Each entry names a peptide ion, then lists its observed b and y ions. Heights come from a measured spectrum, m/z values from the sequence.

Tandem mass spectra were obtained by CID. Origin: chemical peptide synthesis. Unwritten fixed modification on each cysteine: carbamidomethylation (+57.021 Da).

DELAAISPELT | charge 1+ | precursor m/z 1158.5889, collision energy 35
* 1039.531 <1000> b10
* 700.351 <490> b7
* 546.277 <380> y5
* 926.447 <290> b9
* 613.319 <170> b6
* 459.245 <140> y4
* 500.235 <70> b5
* 659.361 <70> y6
* 730.398 <60> y7
* 801.435 <50> y8
* 914.519 <30> y9
* 429.198 <20> b4
* 797.404 <20> b8
* 358.161 <10> b3

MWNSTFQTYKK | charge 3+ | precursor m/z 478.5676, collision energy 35
* 558.788 <1000> y9 2+
* 651.828 <720> y10 2+
* 318.127 <110> b2
* 501.766 <80> y8 2+
* 644.295 <50> b10 2+
* 539.319 <30> y4
* 407.727 <20> y6 2+
* 458.250 <20> y7 2+
* 667.377 <20> y5
* 432.170 <10> b3
* 438.271 <10> y3

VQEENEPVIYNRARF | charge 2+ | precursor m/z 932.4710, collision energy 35
* 568.322 <1000> y9 2+
* 754.386 <910> y12 2+
* 689.865 <888> y11 2+
* 849.932 <843> b14 2+
* 1135.637 <540> y9
* 818.908 <270> y13 2+
* 729.305 <247> b6
* 826.358 <169> b7
* 632.844 <124> y10 2+
* 1471.718 <124> b12
* 393.224 <90> y3
* 663.369 <90> y5
* 357.177 <67> b3
* 486.219 <67> b4
* 519.796 <67> y8 2+
* 1038.510 <67> b9
* 470.262 <56> y7 2+
* 736.362 <56> b12 2+
* 882.937 <56> y14 2+
* 1542.755 <56> b13
* 322.187 <45> y2
* 1201.573 <45> b10
* 549.326 <34> y4
* 600.262 <34> b5
* 925.426 <34> b8
* 939.516 <34> y7
* 771.881 <22> b13 2+
* 1264.680 <22> y10
* 1378.723 <22> y11
* 1315.616 <11> b11
* 1636.808 <11> y13

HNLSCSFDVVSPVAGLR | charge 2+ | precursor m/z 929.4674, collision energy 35
* 699.415 <1000> y7
* 1159.647 <770> y11
* 897.552 <650> y9
* 1493.742 <530> y14
* 1246.679 <520> y12
* 1606.826 <500> y15
* 612.383 <490> y6
* 798.483 <480> y8
* 961.383 <390> b8
* 1012.579 <370> y10
* 1060.452 <280> b9
* 1406.710 <240> y13
* 846.356 <120> b7
* 1720.869 <110> y16
* 1442.673 <90> b13
* 416.262 <70> y4
* 1513.710 <70> b14
* 365.193 <60> b3
* 721.840 <60> b13 2+
* 1683.816 <60> b16
* 345.224 <50> y3
* 860.938 <50> y16 2+
* 452.225 <40> b4
* 842.412 <30> b16 2+
* 399.745 <20> y8 2+
* 515.330 <20> y5
* 803.917 <20> y15 2+
* 1570.732 <20> b15
* 580.327 <10> y11 2+
* 672.306 <10> b12 2+
* 757.359 <10> b14 2+
* 785.870 <10> b15 2+